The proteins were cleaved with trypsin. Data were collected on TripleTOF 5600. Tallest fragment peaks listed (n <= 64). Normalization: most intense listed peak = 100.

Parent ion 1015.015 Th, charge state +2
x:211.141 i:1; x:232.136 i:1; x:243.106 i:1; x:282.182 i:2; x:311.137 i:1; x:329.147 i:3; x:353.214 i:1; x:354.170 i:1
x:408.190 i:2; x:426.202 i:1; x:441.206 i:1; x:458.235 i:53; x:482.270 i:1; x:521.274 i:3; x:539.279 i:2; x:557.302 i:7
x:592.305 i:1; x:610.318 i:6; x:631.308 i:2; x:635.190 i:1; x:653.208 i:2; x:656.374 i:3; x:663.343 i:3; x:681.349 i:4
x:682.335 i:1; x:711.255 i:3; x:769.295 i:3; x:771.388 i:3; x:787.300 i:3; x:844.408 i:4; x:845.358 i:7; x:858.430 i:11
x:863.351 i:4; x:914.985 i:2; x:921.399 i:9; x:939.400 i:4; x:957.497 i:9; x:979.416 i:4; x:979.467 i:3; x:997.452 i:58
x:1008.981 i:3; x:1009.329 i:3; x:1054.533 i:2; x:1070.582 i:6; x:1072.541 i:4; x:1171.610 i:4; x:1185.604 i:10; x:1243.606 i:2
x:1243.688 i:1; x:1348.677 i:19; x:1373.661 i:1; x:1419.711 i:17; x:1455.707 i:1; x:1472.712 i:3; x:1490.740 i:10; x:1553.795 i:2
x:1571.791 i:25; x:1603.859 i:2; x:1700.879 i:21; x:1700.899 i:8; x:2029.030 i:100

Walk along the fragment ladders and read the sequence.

From precursor m/z 1015.015 and charge 2+, the neutral mass comes to 2028.015 Da.

y series, read from the C-terminus, beginning at water plus a proton (19.018):
y2 232.136: +213.118 = maybe G + R, or N + V; order not shown
y4 458.235: +226.099 = maybe E + P; order not shown
y5 557.302: +99.067 = V
y6 656.374: +99.072 = V
y7 771.388: +115.014 = D
y8 858.430: +87.042 = S
y9 957.497: +99.067 = V
y10 1070.582: +113.085 = L/I
y11 1185.604: +115.022 = D
y12 1348.677: +163.073 = Y
y13 1419.711: +71.034 = A
y14 1490.740: +71.029 = A
y16 1700.879: +210.139 = maybe L/I + P; order not shown
Final y -> MH+: 328.14 = a gap of unknown composition

Series: b; read from: N-terminus; start: a proton (1.007):
b? 329.147: +328.140 = a gap of unknown composition
b? 426.202: +97.055 = P
b? 539.279: +113.077 = L/I
b? 610.318: +71.039 = A
b? 681.349: +71.031 = A
b? 844.408: +163.059 = Y
b? 1373.661: +529.253 = a gap of unknown composition
b? 1472.712: +99.051 = V
b? 1571.791: +99.079 = V

What the steps support is [gap 328.140]PLAAYDLVSDVV[gap 226.099][gap 213.118]; they leave the rest open. Read L as L or I.

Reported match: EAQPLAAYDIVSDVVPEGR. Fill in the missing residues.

328.140: EAQ, 328.138 by calculation
226.099: PE, 226.095 by calculation
213.118: GR, 213.123 by calculation
Whole peptide: calculated 2028.016 Da, measured 2028.015.

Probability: 99%
Fragment ions: parent = 2029.030; y4 = 458.235; b15 = 1571.791; y16 = 1700.879; y12 = 1348.677; y13 = 1419.711; y8 = 858.430; y11 = 1185.604; y14 = 1490.740; y9 = 957.497; y5 = 557.302; b6 = 610.318; y10 = 1070.582; b11 = 1171.610; b8 = 844.408; b10 = 1072.541; b7 = 681.349; b14 = 1472.712; y6 = 656.374; b7-H2O = 663.343; b3 = 329.147; b5-H2O = 521.274; y7 = 771.388; int(PLA) = 282.182; y17^2 = 914.985; b10-H2O = 1054.533; b15-H2O = 1553.795; y15 = 1603.859; int(PLAAYD) = 631.308; b5 = 539.279; b4-H2O = 408.190; b6-H2O = 592.305; int(PL) = 211.141; b3-H2O = 311.137; b4 = 426.202; b14-NH3 = 1455.707; b13 = 1373.661; y2 = 232.136; y4-NH3 = 441.206